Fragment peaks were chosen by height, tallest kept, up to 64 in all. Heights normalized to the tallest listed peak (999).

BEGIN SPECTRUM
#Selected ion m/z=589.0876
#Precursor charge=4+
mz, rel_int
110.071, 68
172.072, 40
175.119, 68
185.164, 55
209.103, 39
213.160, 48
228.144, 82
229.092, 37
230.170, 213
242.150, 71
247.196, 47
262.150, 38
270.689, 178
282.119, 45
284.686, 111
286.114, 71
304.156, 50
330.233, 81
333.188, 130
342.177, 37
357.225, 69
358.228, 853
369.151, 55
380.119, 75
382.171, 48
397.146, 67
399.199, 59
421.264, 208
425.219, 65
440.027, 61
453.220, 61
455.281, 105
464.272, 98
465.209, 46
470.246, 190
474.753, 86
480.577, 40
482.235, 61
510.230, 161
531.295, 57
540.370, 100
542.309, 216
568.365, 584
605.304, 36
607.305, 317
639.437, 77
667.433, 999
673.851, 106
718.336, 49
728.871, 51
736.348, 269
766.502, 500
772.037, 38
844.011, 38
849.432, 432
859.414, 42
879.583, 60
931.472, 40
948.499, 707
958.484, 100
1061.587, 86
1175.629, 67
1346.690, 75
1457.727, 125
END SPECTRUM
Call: [+229.1629]-QPLVVLQGNNIVLEHHASR
Assignment confidence: confident, 99%
Could also be: none in contention
Modified residues: a TMT 6/10/11-plex tag on the N-terminus; Chemical formula: C101[13C]4H174N31[15N]O29; Calculated mass: 2352.3229 Da; Precursor error: -0.7 ppm; Backbone bonds with an ion: 17 of 18; Protein match: Basement membrane-specific heparan sulfate proteoglycan core protein (Hspg2, Q05793); Location: 1027-1045; Taxon: Mus musculus; Neutral mass: 2352.321 Da; Order taken from the database: G8-N9
Ions assigned:
* 110.071 = Imm-H
* 172.072 = internal GN
* 175.119 = y1
* 185.164 = internal LV-CO
* 209.103 = internal HA
* 213.160 = internal LV
* 229.092 = internal NN
* 230.170 = whole tag
* 242.150 = internal LQ
* 262.150 = y2
* 286.114 = internal GNN
* 304.156 = y5(2+)
* 330.233 = a1
* 333.188 = y3
* 342.177 = internal NNI
* 358.228 = b1
* 399.199 = internal GNNI
* 425.219 = y7(2+)
* 453.220 = y4-NH3
* 455.281 = b2
* 470.246 = y4
* 474.753 = y8(2+)
* 531.295 = y9(2+)
* 540.370 = a3
* 568.365 = b3
* 607.305 = y5
* 639.437 = a4
* 667.433 = b4
* 673.851 = y12(2+)
* 718.336 = y6-H2O
* 728.871 = y13-H2O(2+)
* 736.348 = y6
* 766.502 = b5
* 849.432 = y7
* 879.583 = b6
* 931.472 = y8-NH3
* 948.499 = y8
* 1061.587 = y9
* 1175.629 = y10
* 1346.690 = y12
* 1457.727 = y13-NH3

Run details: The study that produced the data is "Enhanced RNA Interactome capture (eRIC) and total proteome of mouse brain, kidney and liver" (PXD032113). The biological source of the sample is Mus musculus. Organ cryosections UV-crosslinked (254 nm) or not, lysed, poly(A) RNPs captured on LNA2.T beads and RNase-eluted; SP3 digestion, TMT10plex labelling, high-pH fractionation; nano-LC C18 on Orbitrap Fusion Lumos, positive DDA. The proteins underwent trypsin digestion. Note that the instrument was Orbitrap Fusion Lumos.